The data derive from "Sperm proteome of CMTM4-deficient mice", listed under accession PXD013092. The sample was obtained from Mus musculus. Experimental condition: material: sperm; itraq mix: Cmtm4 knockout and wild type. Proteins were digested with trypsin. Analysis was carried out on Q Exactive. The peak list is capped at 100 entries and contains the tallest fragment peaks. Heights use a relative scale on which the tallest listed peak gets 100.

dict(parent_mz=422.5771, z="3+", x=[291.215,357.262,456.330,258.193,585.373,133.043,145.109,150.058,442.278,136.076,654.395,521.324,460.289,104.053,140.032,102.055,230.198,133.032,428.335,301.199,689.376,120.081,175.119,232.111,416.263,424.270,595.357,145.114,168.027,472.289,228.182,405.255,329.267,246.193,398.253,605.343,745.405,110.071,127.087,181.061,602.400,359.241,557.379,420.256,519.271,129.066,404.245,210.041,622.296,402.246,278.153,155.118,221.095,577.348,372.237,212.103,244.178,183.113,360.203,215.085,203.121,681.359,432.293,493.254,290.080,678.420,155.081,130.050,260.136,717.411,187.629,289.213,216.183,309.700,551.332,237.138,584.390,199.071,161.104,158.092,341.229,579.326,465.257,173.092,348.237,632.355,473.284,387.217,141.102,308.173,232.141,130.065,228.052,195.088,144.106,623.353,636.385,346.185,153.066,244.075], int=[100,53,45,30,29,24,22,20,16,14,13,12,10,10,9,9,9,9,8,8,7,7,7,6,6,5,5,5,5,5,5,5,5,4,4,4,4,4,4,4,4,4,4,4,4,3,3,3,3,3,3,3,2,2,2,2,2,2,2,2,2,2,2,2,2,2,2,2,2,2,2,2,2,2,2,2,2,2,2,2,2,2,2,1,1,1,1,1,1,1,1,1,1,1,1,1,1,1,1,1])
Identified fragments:
291.22 y1+ +K(itraq4)
521.32 y3+ +VM
681.36 y4+ +C(cam)
258.19 b1+ +(itraq4)-L
357.26 b2+ +V
456.33 b3+ +V
585.37 b4+ +E
745.41 b5+ +C(cam)
404.25 y2-H2O+
203.12 y2-NH3++
230.20 a1+
329.27 a2+
428.34 a3+
557.38 a4+
717.41 a5+
290.08 internal-EC(cam)
102.06 E immonium
104.05 M immonium
133.04 C(cam) immonium
145.11 whole tag
Sequence: (itraq4)-LVVEC(cam)VMK(itraq4)
Confidence in the match: high, 98%
Modified residues: an iTRAQ 4-plex tag on the N-terminus, carbamidomethylation on C5 and an iTRAQ 4-plex tag on K8
Error: -2.5 ppm
Matched intensity: 56%
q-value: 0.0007
Order taken from the database: V6-M7